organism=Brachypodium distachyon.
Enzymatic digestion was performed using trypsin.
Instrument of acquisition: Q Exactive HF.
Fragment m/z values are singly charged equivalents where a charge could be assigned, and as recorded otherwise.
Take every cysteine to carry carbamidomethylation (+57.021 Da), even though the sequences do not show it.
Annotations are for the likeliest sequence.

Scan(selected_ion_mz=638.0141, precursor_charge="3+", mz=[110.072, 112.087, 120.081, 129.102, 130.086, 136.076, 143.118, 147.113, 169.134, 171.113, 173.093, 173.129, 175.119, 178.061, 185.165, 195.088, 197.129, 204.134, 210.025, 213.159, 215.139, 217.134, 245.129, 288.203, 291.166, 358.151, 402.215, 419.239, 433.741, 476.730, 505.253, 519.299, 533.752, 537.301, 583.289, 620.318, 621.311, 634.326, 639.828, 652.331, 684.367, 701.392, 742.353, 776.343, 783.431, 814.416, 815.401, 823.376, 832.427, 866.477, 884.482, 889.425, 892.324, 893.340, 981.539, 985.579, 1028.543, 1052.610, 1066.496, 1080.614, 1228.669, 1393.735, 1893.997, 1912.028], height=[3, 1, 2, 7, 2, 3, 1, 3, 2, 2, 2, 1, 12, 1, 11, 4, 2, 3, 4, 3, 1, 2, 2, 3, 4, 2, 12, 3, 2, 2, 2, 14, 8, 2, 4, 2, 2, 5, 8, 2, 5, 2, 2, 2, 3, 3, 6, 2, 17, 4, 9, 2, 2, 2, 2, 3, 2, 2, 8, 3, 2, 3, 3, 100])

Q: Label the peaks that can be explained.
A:
- y1 +R, 175.119
- y4 +STR, 519.299
- y5 +D, 634.326
- y7 +PT, 832.427
- y9 +PV, 1028.543
- y11 +VT, 1228.669
- b2 +IG, 171.113
- b6, 684.367
- b7 +V, 783.431
- b8 +T, 884.482
- b9 +P, 981.539
- b10 +V, 1080.614
- b13 +PTD, 1393.735
- y7-H2O, 814.416
- y7-NH3, 815.401
- b8-H2O, 866.477
- b8-H2O²⁺, 433.741
- a2, 143.118
- a10, 1052.610
- precursor, 1912.028
- immonium R-NH3, 112.087

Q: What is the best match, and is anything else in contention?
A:
1. IGRIEDVTPVPTDSTRR, confident